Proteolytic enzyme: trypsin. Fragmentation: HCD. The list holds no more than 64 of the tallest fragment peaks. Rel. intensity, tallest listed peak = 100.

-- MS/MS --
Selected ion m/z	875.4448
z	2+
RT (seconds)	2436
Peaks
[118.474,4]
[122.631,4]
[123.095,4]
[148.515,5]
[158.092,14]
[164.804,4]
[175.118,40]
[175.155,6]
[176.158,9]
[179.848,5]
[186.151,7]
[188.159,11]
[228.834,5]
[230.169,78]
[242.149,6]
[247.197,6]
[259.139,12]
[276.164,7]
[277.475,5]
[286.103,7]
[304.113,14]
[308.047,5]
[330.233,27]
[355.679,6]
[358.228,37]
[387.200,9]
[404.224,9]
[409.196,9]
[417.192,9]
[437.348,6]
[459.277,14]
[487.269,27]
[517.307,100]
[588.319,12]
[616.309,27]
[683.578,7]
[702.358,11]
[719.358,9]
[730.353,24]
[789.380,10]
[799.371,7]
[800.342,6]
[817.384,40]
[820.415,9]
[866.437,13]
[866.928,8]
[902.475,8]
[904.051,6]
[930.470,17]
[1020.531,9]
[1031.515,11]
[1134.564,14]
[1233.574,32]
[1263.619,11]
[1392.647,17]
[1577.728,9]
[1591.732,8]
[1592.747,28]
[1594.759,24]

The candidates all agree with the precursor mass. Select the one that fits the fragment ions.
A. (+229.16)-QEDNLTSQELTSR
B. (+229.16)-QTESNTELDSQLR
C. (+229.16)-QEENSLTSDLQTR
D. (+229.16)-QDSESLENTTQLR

Candidate C. Tally of matched b and y ions: 7 for A, 6 for B, 18 for C and 5 for D.

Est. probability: 99%
Annotated peaks: 158.092: y1-NH3; 175.118: y1; 230.169: tag ion; 242.149: int(LQ); 259.139: y2-NH3; 276.164: y2; 286.103: int(TSD-H2O); 304.113: int(TSD); 330.233: a1; 358.228: b1; 387.200: y3-NH3; 404.224: y3; 459.277: a2; 487.269: b2; 517.307: y4; 588.319: a3; 616.309: b3; 702.358: a4; 719.358: y6; 730.353: b4; 799.371: b5-H2O; 817.384: b5; 820.415: y7; 866.437: p-H2O++; 866.928: p-NH3++; 902.475: a6; 930.470: b6; 1020.531: y9; 1031.515: b7; 1134.564: y10; 1233.574: b9; 1263.619: y11; 1392.647: y12